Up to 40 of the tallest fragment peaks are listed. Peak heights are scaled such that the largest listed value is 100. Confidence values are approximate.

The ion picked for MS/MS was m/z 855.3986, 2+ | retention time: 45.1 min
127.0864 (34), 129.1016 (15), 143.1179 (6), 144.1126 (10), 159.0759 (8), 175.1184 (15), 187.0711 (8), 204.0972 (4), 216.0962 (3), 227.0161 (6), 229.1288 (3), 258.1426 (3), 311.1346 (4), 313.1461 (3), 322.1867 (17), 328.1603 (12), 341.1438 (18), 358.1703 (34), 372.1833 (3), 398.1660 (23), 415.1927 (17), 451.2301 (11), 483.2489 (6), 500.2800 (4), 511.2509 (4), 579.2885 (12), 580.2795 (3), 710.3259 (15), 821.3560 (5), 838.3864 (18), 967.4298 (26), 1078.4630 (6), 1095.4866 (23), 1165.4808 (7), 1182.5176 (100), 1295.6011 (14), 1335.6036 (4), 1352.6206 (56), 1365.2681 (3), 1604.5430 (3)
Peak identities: 175.12 (y1 +R), 322.19 (y2 +F), 451.23 (y3 +E), 579.29 (y4 +Q), 710.33 (y5 +M), 838.39 (y6 +Q), 967.43 (y7 +E), 1095.49 (y8 +Q), 1182.52 (y9 +S), 1295.60 (y10 +I), 1352.62 (y11 +G), 187.07 (b2 +DA), 358.17 (b3 +K[Carbamyl]), 415.19 (b4 +G), 372.18 (b7++ +ISQ), 821.36 (y6-NH3), 1078.46 (y8-NH3), 1335.60 (y11-NH3), 341.14 (b3-NH3), 398.17 (b4-NH3), 511.25 (b5-NH3), 159.08 (a2), 216.10 (internal-SQ), 229.13 (internal-K[Carbamyl]G), 258.14 (internal-GIS)
Candidate peptides: {"DAK[Carbamyl]GISQEQMQEFR": 0.90}
Precursor error: -0.7 ppm | Intensity explained: 79% | From protein: Alpha-actinin-4 (ACTN4, O43707) | Residues: 758-771 | Organism: Homo sapiens | Precursor neutral mass: 1708.783 Da | Order not fixed by the main ion series: D1-A2

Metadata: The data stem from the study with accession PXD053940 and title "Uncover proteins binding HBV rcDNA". The sample under study is from Homo sapiens. Biotinylated HBV rcDNA on streptavidin magnetic beads incubated 5 min with HepG2-NTCP-K7 extract; washed, proteins eluted in 8 M urea, digested; LC-MS/MS on Orbitrap Exploris 480. Recorded for this sample: strain: HepG2-NTCP-K7; material: cell extract; time: 5 min; extract: streptavidin bead pull-down, urea elution. Digest: trypsin. The fragmentation method was HCD, and the measurements were made on Orbitrap Exploris 480.